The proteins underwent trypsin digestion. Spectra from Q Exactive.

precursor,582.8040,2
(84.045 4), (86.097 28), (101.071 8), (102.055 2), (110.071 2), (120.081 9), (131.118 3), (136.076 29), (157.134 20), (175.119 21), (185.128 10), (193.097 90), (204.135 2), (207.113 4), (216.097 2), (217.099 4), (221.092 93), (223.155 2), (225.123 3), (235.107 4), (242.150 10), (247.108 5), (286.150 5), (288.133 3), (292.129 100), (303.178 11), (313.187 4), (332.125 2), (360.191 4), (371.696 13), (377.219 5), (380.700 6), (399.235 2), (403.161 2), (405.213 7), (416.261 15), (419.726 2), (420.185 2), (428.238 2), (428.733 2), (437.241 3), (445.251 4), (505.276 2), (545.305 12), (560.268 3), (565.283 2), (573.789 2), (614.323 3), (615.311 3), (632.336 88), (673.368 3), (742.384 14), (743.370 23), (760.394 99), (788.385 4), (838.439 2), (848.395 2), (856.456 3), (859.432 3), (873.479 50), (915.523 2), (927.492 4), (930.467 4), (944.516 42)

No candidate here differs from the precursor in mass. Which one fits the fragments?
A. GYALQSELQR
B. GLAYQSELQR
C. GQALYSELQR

GYALQSELQR, candidate A. Matching the b and y ions to the spectrum gives 13 for A, 9 for B and 5 for C.

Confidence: high
Marked peaks: 84.045 [E-H2O immonium] | 86.097 [L/I immonium] | 101.071 [Q immonium] | 102.055 [E immonium] | 136.076 [Y immonium] | 157.134 [int AL-CO] | 175.119 [y1] | 185.128 [int AL] | 193.097 [a2] | 216.097 [int QS] | 221.092 [b2] | 242.150 [int LQ] | 286.150 [y2-NH3] | 292.129 [b3] | 303.178 [y2] | 313.187 [int ALQ] | 371.696 [y6-H2O 2+] | 377.219 [a4] | 380.700 [y6 2+] | 399.235 [y3-NH3] | 405.213 [b4] | 416.261 [y3] | 428.238 [y7-H2O 2+] | 428.733 [y7-NH3 2+] | 437.241 [y7 2+] | 545.305 [y4] | 614.323 [y5-H2O] | 615.311 [y5-NH3] | 632.336 [y5] | 742.384 [y6-H2O] | 743.370 [y6-NH3] | 760.394 [y6] | 856.456 [y7-NH3] | 873.479 [y7] | 927.492 [y8-NH3] | 944.516 [y8]
Further peaks fit a co-eluting peptide: FSAADLDAQAR, 2+, precursor 582.78. Ions: 235.107 [b2] | 445.251 [y4] | 788.385 [y7] | 859.432 [y8] | 930.467 [y9]